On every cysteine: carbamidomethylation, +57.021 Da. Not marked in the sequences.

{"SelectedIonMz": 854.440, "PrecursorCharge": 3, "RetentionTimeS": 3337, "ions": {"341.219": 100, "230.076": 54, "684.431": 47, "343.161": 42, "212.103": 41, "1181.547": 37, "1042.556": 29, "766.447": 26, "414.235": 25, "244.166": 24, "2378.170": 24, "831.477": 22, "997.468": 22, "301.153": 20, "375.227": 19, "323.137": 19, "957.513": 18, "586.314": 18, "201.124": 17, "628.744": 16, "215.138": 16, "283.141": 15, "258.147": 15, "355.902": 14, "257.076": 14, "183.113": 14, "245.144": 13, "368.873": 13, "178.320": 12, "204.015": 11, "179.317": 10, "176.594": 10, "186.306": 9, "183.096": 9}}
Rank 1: AGKPALEVFEEAM(ox)NNIM(ox)PVLEVK (90%)
Mods: oxidation on M13 and oxidation on M17 | Explained intensity: 20% | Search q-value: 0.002 | Species: Anaerostipes caccae | Measured neutral mass: 2560.298 Da | Order not fixed by the main ion series: A1-V8, F9-E10, A12-I16, P18-L20, E21-K23
Explained peaks: y(3)+ at 375.227; b(11)++ at 586.314; y(6)+ at 684.431; b(8)+ at 766.447; y(7)+ at 831.477; b(10)+ at 1042.556

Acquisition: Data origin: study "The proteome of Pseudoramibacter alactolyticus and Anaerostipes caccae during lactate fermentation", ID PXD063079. The study's record names Anaerostipes caccae and Pseudoramibacter alactolyticus. Experimental condition: material: cells; time: mid-exponential phase. Enzyme used for proteolysis: trypsin. Peptides were fragmented with HCD and the spectra were recorded on Q Exactive.